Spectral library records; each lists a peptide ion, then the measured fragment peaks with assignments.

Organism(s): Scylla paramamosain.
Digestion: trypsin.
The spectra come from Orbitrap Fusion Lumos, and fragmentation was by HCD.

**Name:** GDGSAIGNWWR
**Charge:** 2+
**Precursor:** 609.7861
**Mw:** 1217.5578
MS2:
110.0714; 0.55
120.0809; 0.47
127.0503; 0.12
127.0867; 0.25
129.1023; 0.18
136.0758; 0.23
145.0608; 0.09 a2+
159.0917; 0.30 immonium W
173.0556; 0.13 b2+
175.1190; 0.44 y1+
178.3014; 0.15
212.1029; 0.11
213.0871; 0.11
234.1349; 0.08
235.1190; 0.33
242.0771; 0.08
281.0884; 0.10
285.0099; 0.11
299.0618; 0.08
331.1512; 0.09
344.1721; 0.12 y2-NH3+
355.0699; 0.30
361.1983; 0.11 y2+
389.2040; 0.41
403.2010; 0.13
490.8374; 0.12
499.2986; 0.16
547.2774; 0.09 y3+
556.9208; 0.27
558.9001; 0.11
571.2831; 0.47
661.3214; 0.10 y4+
718.3413; 1.00 y5+
777.3998; 0.10
805.3939; 0.17
831.4257; 0.50 y6+
902.4625; 0.31 y7+
935.5049; 0.16
989.4938; 0.16 y8+
1046.5171; 0.10 y9+
ID confidence: 0.99

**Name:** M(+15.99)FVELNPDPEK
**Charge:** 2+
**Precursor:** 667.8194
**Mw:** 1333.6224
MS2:
101.0710; 0.16
102.0550; 0.11 immonium E
110.0714; 0.67
120.0808; 0.45 immonium F
127.0866; 0.29
129.1023; 0.33 y1-H2O+
136.0757; 0.60
141.1022; 0.11
147.1128; 0.21 y1+
158.0921; 0.12
173.1284; 0.35
175.1189; 0.63
178.3000; 0.13
178.3066; 0.17
186.1236; 0.24
199.1077; 0.15
201.1233; 0.25
203.1178; 0.37
213.0871; 0.20
227.1026; 0.27
229.1183; 0.14
231.1128; 0.13 b2-CH4SO+
247.1077; 0.18
258.1448; 0.11 y2-H2O+
265.1184; 0.15
267.1165; 0.59 a2+
276.1557; 0.11 y2+
295.1112; 0.26 b2+
322.1873; 0.28
330.1812; 0.22 b3-CH4SO+
373.2082; 1.00 y3+
394.1795; 0.22 b3+
402.2459; 0.26
536.2838; 0.10
585.2872; 0.41 y5+
616.3411; 0.12
913.5103; 0.21
914.5123; 0.42
941.4564; 0.12 y8+
1121.5215; 0.11
ID confidence: 0.99

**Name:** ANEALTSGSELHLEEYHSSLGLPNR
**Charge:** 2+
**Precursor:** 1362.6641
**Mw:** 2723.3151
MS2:
110.0713; 0.43 immonium H
158.0924; 0.10 a2+
169.0607; 0.22 b2-NH3+
175.1189; 0.28 y1+
178.3023; 0.10
186.0872; 0.65 b2+
201.0869; 0.13 internal EA
212.1029; 0.14 internal PN
223.1552; 0.15 internal LH-CO
244.0928; 0.27 internal NE
251.1501; 0.29 internal LH
272.1352; 0.12 y2-NH3+
297.1194; 0.15 b3-H2O+
298.1034; 0.34 b3-NH3+
315.1298; 1.00 b3+
341.1454; 0.17
343.1248; 0.11
362.1822; 0.15 internal ELH-H2O
369.1404; 0.41 b4-NH3+
369.1882; 0.44 y3-NH3+
380.1927; 0.12 internal ELH
386.1670; 0.31 b4+
386.2146; 0.48 y3+
454.2285; 0.09
499.2976; 0.11 y4+
509.2349; 0.11 internal HLEE
556.3196; 0.27 y5+
644.3026; 0.09
669.4035; 0.16 y6+
672.2977; 0.12
756.4354; 0.22 y7+
843.4675; 0.39 y8+
980.5264; 0.33 y9+
1143.5898; 0.35 y10+
1272.6328; 0.25 y11+
1401.6750; 0.32 y12+
1514.7592; 0.27 y13+
1515.7620; 0.33 y13+ iso1
1651.8165; 0.15 y14+
1652.8208; 0.24 y14+ iso1
ID confidence: 0.99